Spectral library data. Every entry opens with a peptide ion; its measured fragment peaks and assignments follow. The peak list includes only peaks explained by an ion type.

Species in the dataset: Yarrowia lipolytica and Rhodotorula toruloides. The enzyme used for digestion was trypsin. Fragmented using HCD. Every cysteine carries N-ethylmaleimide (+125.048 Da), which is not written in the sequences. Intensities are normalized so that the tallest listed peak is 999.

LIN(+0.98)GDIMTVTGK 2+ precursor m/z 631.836
1036.496=999 (y10)
199.179=764 (a2)
227.174=223 (b2)
921.469=159 (y9)
903.465=156 (y9-H2O)
731.411=112 (y7-H2O)
636.336=96 (y6)
505.297=94 (y5)
147.112=74 (y1)
129.101=74 (y1-H2O)
749.421=72 (y7)
1149.579=66 (y11)
305.180=61 (y3)
Match probability: 99%

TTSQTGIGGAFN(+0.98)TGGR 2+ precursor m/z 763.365
837.384=999 (y9)
1007.490=517 (y11)
390.209=464 (y4)
1108.541=351 (y12)
780.365=228 (y8)
1323.617=187 (y14)
505.239=180 (y5)
950.463=162 (y10)
203.102=147 (b2)
754.366=131 (parent-H2O²⁺)
216.097=127 (int(SQ))
652.311=125 (y6)
723.340=107 (y7)
519.242=106 (b5)
175.106=101 (a2)
289.162=93 (y3)
272.124=86 (b3-H2O)
Match probability: 99%

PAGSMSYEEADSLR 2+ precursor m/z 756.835
1069.466=999 (y9)
1344.555=906 (y12)
1200.504=542 (y10)
1415.579=453 (y13)
982.433=446 (y8)
375.232=440 (y3)
141.100=405 (a2)
819.376=370 (y7)
169.095=358 (b2)
690.331=311 (y6)
313.149=245 (b4)
226.117=230 (b3)
1287.540=221 (y11)
295.139=174 (b4-H2O)
175.117=152 (y1)
561.300=145 (y5)
513.211=135 (b6-H2O)
288.202=134 (y2)
136.073=88 (immonium Y)
Match probability: 99%

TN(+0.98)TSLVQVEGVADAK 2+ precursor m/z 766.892
916.480=999 (y9)
1015.550=984 (y10)
1215.668=580 (y12)
788.421=574 (y8)
689.352=361 (y7)
899.456=324 (y9-NH3)
560.307=308 (y6)
1128.635=282 (y11)
500.238=250 (b5-H2O)
218.150=250 (y2)
617.320=204 (b6)
318.131=193 (b3)
599.308=185 (b6-H2O)
404.215=171 (y4)
898.467=160 (y9-H2O)
333.177=158 (y3)
217.082=150 (b2)
387.153=139 (b4-H2O)
518.249=134 (b5)
757.898=121 (parent-H2O²⁺)
300.119=110 (b3-H2O)
745.380=109 (b7)
589.322=109 (a6)
490.254=107 (a5)
147.112=84 (y1)
129.102=82 (y1-H2O)
201.123=80 (y2-NH3)
189.086=79 (a2)
1316.709=76 (y13)
417.200=69 (int(N(+0.98)TSL))
286.140=61 (int(VEG))
844.435=60 (b8)
228.134=50 (int(VQ))
671.343=50 (y7-H2O)
Match probability: 95%

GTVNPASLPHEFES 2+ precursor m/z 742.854
1113.520=999 (y10)
745.315=496 (y6)
557.265=273 (y10²⁺)
240.133=266 (b3-H2O)
1227.564=184 (y11)
945.430=179 (y8)
214.118=174 (int(VN))
858.398=126 (y7)
372.187=108 (b4)
1016.466=94 (y9)
640.273=92 (int(PHEFE))
354.178=64 (b4-H2O)
648.260=60 (y5)
614.285=58 (y11²⁺)
605.275=56 (y11-H2O²⁺)
840.391=56 (y7-H2O)
1095.514=47 (y10-H2O)
540.278=46 (b6)
159.076=46 (b2)
511.227=46 (int(PHEF))
217.080=43 (y2-H2O)
235.118=41 (int(PH))
727.297=41 (y6-H2O)
452.214=38 (b5-NH3)
364.162=37 (int(PHE))
733.853=35 (parent-H2O²⁺)
212.103=35 (int(NP))
283.140=32 (int(NPA))
722.381=29 (b8-H2O)
344.191=29 (a4)
201.123=29 (int(TV))
610.283=28 (b7-NH3)
169.097=28 (int(PA))
110.070=28 (immonium H)
131.081=27 (a2)
734.344=26 (parent-NH3²⁺)
627.312=26 (b7)
523.253=26 (b6-NH3)
370.171=25 (int(NPAS))
355.160=24 (b4-NH3)
258.143=24 (b3)
1250.619=24 (b12)
Match probability: 99%

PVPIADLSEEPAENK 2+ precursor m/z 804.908
706.847=999 (y13²⁺)
1202.549=606 (y11)
558.287=411 (y5)
1412.688=400 (y13)
183.148=373 (int(PI-CO))
169.132=249 (a2)
211.144=231 (int(PI))
261.156=219 (y2)
1016.491=202 (y9)
1131.512=187 (y10)
197.126=175 (b2)
903.394=157 (y8)
282.180=127 (int(PIA))
Match probability: 99%